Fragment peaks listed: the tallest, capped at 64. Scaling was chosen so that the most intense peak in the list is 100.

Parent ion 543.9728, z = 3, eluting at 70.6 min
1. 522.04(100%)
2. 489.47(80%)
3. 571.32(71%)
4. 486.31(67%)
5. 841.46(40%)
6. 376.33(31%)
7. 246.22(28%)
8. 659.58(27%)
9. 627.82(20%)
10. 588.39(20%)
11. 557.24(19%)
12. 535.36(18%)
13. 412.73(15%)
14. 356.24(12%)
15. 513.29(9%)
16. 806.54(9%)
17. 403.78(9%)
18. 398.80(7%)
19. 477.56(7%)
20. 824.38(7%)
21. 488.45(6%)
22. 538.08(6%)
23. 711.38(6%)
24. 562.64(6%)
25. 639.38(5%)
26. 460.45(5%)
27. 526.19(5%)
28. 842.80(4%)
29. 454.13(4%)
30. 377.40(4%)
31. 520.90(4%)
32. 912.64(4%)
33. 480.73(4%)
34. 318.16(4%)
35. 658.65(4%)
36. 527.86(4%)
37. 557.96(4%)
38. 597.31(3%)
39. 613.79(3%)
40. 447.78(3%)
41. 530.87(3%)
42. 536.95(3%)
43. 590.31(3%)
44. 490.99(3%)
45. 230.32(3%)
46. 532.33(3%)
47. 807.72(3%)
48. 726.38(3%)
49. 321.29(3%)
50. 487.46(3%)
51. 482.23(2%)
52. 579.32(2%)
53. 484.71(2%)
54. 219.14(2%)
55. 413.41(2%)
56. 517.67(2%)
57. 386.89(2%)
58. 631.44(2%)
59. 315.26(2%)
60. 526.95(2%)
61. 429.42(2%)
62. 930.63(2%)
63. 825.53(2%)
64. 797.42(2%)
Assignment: (tmt)-DHDNIM(ox)AVIK(tmt)
ID confidence: high, 99%
Formula: C65[13C]8H122N16[15N]2O21S
Intensity explained: 66%
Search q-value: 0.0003
Precursor neutral mass: 1628.897 Da
Ions assigned: 376.33: y1+; 489.47: y2+; 588.39: y3+; 659.58: y4+; 806.54: y5+; 460.45: y6++; 482.23: b2+; 597.31: b3+; 711.38: b4+; 356.24: b4++; 824.38: b5+; 412.73: b5++; 486.31: b6++; 522.04: b7++; 571.32: b8++; 627.82: b9++; 579.32: b3-H2O+; 403.78: y5++ or b5-H2O++; 377.40: y1+ isotope; 807.72: y5+ isotope; 825.53: b5+ isotope

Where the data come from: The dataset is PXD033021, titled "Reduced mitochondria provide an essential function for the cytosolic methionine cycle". Species of origin: Paratrimastix pyriformis. Recorded for this sample: material: cells; tmt channels: differential centrifugation subcellular fractions (LOPIT). Cleavage enzyme: trypsin. Note that the data were acquired on Orbitrap Fusion with CID fragmentation. Fragments were measured at unit resolution, so match them within 0.5 m/z.